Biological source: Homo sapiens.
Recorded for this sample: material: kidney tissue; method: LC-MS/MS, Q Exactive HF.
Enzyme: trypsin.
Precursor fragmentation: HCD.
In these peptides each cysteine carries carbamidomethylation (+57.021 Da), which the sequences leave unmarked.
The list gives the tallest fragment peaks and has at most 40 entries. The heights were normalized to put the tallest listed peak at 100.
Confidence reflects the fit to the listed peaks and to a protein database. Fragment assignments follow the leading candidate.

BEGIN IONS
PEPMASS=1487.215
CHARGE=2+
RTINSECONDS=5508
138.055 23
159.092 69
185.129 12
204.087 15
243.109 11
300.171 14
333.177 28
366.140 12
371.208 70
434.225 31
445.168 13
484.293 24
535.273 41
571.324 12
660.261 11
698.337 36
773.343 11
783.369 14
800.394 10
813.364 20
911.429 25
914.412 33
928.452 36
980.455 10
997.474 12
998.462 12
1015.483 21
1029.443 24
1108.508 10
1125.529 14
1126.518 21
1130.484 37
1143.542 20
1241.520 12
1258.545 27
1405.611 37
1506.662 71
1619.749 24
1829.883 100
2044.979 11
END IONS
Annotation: 333.177 -> y3, 434.225 -> y4, 535.273 -> y5, 698.337 -> y6, 813.364 -> y7, 914.412 -> y8, 1029.443 -> y9, 1130.484 -> y10, 1258.545 -> y11, 1405.611 -> y12, 1506.662 -> y13, 1619.749 -> y14, 1829.883 -> y16, 2044.979 -> y18, 185.129 -> b2, 371.208 -> b3, 484.293 -> b4, 571.324 -> b5, 800.394 -> b7, 928.452 -> b8, 1015.483 -> b9, 1143.542 -> b10, 1241.520 -> y11-NH3, 783.369 -> b7-NH3, 911.429 -> b8-NH3, 997.474 -> b9-H2O, 998.462 -> b9-NH3, 1125.529 -> b10-H2O, 1126.518 -> b10-NH3, 243.109 -> int NQ, 300.171 -> int LW, 445.168 -> int SDNQ, 159.092 -> imm. W
Top hit: ALWLSDNQSQPLLTFQTDTDYTTGEK selected as M+1
Probability: 0.90
Chemical formula: C131H198N32O47; Calculated monoisotopic mass: 2971.4087 Da; Bond coverage: 20 of 25; Protein: Leucine-rich repeat-containing protein 1 (LRRC1, Q9BTT6); Protein's organism: Homo sapiens